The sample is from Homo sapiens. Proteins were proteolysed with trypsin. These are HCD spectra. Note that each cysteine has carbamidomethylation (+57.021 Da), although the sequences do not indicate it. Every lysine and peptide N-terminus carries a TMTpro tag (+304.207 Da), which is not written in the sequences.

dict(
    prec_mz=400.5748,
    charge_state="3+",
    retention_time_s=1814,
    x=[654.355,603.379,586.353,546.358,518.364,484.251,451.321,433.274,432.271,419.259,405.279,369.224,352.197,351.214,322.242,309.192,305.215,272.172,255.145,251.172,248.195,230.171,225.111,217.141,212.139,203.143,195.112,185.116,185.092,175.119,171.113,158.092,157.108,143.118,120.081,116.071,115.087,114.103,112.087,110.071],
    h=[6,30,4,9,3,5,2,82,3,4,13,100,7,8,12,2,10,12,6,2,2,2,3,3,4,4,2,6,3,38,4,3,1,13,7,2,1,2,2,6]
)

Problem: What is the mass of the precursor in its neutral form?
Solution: A neutral mass of 1198.703 Da follows from (m/z − 1.00728) × 3.

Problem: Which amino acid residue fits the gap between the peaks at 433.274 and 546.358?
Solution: That is a gap of 113.084, so it matches leucine or isoleucine (L/I) (residue mass 113.084).

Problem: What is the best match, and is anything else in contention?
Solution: QIGIDPPR
Posterior probability: 0.99

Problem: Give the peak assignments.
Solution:
175.119	y1 +R
272.172	y2 +P
369.224	y3 +P
185.116	y3++
484.251	y4 +D
654.355	y6 +GI
433.274	b1 +Q
546.358	b2 +I
603.379	b3 +G
157.108	y1-H2O
158.092	y1-NH3
255.145	y2-NH3
351.214	y3-H2O
352.197	y3-NH3
586.353	b3-NH3
405.279	a1
518.364	a2
143.118	IG-CO internal
171.113	IG internal
195.112	PP internal
112.087	Imm-R-NH3
305.215	cleaved tag

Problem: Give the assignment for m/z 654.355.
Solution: m/z 654.355 = y6; the last 6 residues (GIDPPR), charge 1+.

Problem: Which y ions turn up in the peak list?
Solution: y1, y2, y3, y4 and y6.